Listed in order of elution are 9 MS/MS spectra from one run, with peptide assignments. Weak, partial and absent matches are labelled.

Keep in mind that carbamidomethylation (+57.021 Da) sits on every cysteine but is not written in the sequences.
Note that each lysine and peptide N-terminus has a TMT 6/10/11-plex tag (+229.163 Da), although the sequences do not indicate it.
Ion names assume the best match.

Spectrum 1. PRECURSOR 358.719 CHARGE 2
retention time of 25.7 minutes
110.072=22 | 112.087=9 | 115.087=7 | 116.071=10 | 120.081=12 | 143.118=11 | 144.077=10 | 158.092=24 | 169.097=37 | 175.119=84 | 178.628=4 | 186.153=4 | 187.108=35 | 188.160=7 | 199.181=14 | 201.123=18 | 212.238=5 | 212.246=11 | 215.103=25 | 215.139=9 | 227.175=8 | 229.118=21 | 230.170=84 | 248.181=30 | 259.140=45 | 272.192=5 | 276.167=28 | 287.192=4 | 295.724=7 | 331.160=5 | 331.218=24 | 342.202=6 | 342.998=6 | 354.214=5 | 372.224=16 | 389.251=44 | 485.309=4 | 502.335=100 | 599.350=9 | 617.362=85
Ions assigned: none
Best match: not identified

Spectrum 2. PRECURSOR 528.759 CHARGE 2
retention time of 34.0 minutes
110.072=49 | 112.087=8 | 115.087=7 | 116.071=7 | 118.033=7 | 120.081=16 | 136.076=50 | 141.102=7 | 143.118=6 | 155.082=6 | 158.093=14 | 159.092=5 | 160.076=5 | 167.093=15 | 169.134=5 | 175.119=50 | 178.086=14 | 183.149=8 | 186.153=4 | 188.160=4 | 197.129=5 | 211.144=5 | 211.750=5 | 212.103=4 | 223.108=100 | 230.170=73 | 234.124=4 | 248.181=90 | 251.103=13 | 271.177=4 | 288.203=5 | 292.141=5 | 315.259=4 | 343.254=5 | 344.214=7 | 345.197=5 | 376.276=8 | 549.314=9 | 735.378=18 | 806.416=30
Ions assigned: none
Best match: unidentified

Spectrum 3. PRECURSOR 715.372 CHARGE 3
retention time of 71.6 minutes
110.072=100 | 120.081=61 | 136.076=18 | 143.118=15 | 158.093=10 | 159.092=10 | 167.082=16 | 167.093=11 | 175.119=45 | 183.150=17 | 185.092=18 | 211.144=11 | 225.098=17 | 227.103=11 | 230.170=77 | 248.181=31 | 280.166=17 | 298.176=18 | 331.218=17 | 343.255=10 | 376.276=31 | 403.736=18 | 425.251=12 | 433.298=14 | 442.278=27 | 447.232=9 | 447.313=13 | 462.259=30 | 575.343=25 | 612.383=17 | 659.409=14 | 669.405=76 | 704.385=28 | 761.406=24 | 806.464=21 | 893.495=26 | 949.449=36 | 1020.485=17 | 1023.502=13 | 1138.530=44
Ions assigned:
  110.07 Imm-H
  230.17 cleaved tag
  669.41 y7
  120.08 Imm-F
  175.12 y1
  1138.53 b8
  462.26 b2
  704.39 b4
  442.28 y4
  893.50 y9
  575.34 b3
  761.41 b5
  806.46 y8
  403.74 y8++
  183.15 int(LP-CO)
  331.22 b1
  612.38 y6
  225.10 int(SH)
  1023.50 b7
  425.25 y4-NH3
  211.14 int(LP)
  158.09 y1-NH3
Best match: TMIEGFDDISHGGLPIGR
How sure: 0.99

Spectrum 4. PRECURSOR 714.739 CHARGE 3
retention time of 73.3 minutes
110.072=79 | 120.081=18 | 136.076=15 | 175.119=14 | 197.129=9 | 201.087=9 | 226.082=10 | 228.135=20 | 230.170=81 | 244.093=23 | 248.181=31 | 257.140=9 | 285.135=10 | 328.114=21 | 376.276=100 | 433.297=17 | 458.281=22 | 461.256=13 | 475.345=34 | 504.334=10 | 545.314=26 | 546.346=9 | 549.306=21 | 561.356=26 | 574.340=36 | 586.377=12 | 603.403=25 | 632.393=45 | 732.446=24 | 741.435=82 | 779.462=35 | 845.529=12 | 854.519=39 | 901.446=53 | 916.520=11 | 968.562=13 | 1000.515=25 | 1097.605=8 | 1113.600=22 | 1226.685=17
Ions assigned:
  376.28 y1
  741.44 b5
  230.17 cleaved tag
  854.52 b6
  475.35 y2
  545.31 b3
  603.40 y3
  732.45 y4
  458.28 b2
  968.56 b7
  586.38 y3-NH3
  845.53 y5
  1097.61 b8
Best match: LDSPVLNEAELEQVK
How sure: 0.99

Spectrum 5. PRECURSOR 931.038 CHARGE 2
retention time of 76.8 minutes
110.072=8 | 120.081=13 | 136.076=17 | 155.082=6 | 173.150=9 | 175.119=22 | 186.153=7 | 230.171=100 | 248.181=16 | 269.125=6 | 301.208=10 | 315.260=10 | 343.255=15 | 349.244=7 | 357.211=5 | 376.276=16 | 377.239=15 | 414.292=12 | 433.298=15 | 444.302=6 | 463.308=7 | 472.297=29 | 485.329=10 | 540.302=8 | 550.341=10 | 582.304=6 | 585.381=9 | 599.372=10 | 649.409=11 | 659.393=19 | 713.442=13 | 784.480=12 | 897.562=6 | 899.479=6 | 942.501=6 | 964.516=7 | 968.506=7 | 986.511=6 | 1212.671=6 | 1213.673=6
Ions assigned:
  230.17 cleaved tag
  472.30 b2
  376.28 y1
  343.26 b1
  713.44 b4
  784.48 b5
  649.41 y4
  550.34 y3
  315.26 a1
  585.38 b3
  964.52 y7
  463.31 y2
  444.30 a2
  897.56 b6
  1213.67 b9 isotope
  1212.67 b9
Best match: LEIQAIAEDVSSK
How sure: 0.99

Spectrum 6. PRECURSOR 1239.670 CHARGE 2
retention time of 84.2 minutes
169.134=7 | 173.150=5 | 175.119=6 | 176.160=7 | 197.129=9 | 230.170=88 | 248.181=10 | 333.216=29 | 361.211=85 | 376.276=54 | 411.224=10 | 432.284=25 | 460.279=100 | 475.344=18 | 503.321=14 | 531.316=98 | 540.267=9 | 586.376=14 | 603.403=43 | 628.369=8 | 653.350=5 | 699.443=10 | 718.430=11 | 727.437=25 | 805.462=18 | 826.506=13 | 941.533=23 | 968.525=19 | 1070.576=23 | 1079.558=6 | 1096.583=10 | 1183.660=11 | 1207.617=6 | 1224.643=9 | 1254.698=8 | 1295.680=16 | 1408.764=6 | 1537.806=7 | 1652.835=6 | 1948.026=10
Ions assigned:
  460.28 b2
  531.32 b3
  230.17 cleaved tag
  361.21 b1
  376.28 y1
  603.40 y3
  333.22 a1
  727.44 b5
  432.28 a2
  1070.58 b8
  941.53 b7
  968.53 y6
  805.46 y5
  475.34 y2
  1295.68 y9
  586.38 y3-NH3
  503.32 a3
  826.51 b6
  1183.66 b9
  718.43 y4
  699.44 a5
  1948.03 y15
  1096.58 y7
  411.22 int(PVVD)
  540.27 int(PVVDE)
  197.13 int(PV)
  1224.64 y8
  1254.70 b10
  628.37 b4
  169.13 int(PV-CO)
  1537.81 y11
  1652.84 y12
  1408.76 y10
  1079.56 y7-NH3
  1207.62 y8-NH3
  653.35 int(PVVDEI)
Best match: MVAPVVDEIAQQYSDQVK
How sure: 0.99

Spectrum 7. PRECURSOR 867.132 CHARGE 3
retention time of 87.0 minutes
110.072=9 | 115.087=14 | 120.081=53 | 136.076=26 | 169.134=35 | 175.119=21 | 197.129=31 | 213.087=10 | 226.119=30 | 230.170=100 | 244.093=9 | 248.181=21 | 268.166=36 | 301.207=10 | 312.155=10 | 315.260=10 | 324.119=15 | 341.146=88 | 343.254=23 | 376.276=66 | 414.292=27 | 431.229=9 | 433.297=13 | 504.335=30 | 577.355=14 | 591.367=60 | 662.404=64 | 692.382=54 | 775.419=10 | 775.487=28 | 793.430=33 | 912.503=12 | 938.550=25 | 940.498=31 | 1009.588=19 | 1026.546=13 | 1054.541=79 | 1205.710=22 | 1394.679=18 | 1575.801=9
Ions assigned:
  230.17 cleaved tag
  341.15 int(PQD)
  1054.54 b7
  376.28 y1
  662.40 y4
  591.37 y3
  692.38 b4
  120.08 Imm-F
  268.17 int(PVA)
  169.13 int(PV-CO)
  793.43 b5
  197.13 int(PV)
  940.50 b6
  504.34 y2
  226.12 int(PQ)
  775.49 y5
  414.29 b2
  136.08 Imm-Y
  938.55 y6
  343.25 b1
  1205.71 y9
  1009.59 y7
  1394.68 b10
  577.36 b3
  1026.55 a7
  912.50 a6
  312.16 int(DPV)
  775.42 b5-H2O
  213.09 int(DP)
  315.26 a1
  431.23 int(PVAY)
  244.09 int(QD)
Best match: LAYDTFNPQDPVAYLASQK
How sure: 0.99

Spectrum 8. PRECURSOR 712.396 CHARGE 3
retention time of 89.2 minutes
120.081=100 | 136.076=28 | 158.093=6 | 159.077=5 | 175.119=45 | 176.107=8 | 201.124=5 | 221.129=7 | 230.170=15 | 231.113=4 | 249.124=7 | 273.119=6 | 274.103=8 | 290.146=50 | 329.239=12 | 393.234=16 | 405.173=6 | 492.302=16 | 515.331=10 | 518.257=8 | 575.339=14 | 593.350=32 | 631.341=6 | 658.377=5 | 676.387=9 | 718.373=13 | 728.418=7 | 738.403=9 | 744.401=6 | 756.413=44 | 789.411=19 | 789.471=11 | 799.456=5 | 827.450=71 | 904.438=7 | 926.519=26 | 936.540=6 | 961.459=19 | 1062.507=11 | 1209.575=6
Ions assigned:
  120.08 Imm-F
  175.12 y1
  136.08 Imm-Y
  230.17 cleaved tag
  329.24 b1
  789.47 b5
  515.33 y5
  676.39 b4
  936.54 b6
  744.40 y7
  158.09 y1-NH3
  658.38 b4-H2O
Best match: VPYSLFIDQVNDGLVAR
How sure: 0.90
Further peaks fit a co-eluting peptide: YVTYAVFTGDASILDDR, 3+, precursor 712.37. Ions: y2 290.15, y3 405.17, b2 492.30, y4 518.26, b3 593.35, y5 631.34, y6 718.37, b4 756.41, y7 789.41, b5 827.45, y8 904.44, b6 926.52, y9 961.46, y10 1062.51, y11 1209.58

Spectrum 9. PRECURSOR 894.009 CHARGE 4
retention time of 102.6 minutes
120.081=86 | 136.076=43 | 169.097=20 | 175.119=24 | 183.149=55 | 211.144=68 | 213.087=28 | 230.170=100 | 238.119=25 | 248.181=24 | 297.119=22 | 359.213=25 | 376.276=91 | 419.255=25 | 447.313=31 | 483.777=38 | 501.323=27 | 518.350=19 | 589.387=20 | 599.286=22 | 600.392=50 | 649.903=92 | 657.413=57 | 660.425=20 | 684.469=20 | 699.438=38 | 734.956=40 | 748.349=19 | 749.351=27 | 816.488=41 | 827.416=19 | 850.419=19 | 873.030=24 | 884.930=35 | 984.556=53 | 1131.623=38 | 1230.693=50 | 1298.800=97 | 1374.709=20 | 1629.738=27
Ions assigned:
  230.17 cleaved tag
  1298.80 y9
  649.90 y9++
  376.28 y1
  120.08 Imm-F
  211.14 int(PL)
  657.41 b5
  183.15 int(PL-CO)
  984.56 b8
  1230.69 b10
  600.39 b4
  136.08 Imm-Y
  816.49 y12++
  734.96 y11++
  1131.62 b9
  699.44 y10++
  501.32 b3
  873.03 y13++
  599.29 int(PLMQE)
Best match: IASVGPTEFVPLMQELYAVPVQESLIRK
How sure: 0.90

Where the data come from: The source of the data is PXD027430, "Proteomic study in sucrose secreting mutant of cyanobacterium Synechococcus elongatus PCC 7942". The sample was sourced from Synechococcus elongatus PCC 7942 = FACHB-805. Sample details: strain: PCC 7942. Digestion was done with trypsin. Measured on Q Exactive HF.